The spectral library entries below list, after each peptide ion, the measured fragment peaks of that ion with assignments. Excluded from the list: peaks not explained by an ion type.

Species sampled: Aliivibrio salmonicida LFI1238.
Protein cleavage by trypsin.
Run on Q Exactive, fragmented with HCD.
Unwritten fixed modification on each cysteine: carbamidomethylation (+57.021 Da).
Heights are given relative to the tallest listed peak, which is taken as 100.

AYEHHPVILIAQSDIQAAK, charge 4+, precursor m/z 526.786
moz = 147.113; i = 29; assignment = y1
moz = 200.103; i = 14; assignment = int AQ
moz = 201.123; i = 13; assignment = y2-NH3
moz = 207.113; i = 21; assignment = a2
moz = 218.150; i = 15; assignment = y2
moz = 242.150; i = 12; assignment = int IQ
moz = 267.109; i = 12; assignment = int EH
moz = 289.187; i = 36; assignment = y3
moz = 400.218; i = 20; assignment = y4-NH3
moz = 417.245; i = 21; assignment = y4
moz = 417.698; i = 59; assignment = b7++
moz = 474.240; i = 98; assignment = b8++
moz = 530.330; i = 31; assignment = y5
moz = 530.782; i = 100; assignment = b9++
moz = 587.324; i = 20; assignment = b10++
moz = 610.273; i = 12; assignment = a5
moz = 638.267; i = 27; assignment = b5
moz = 645.357; i = 20; assignment = y6
moz = 732.388; i = 41; assignment = y7
moz = 834.388; i = 18; assignment = b7
moz = 843.422; i = 12; assignment = y8-NH3
moz = 947.473; i = 38; assignment = b8
moz = 1060.557; i = 41; assignment = b9
Confidence in the match: 99%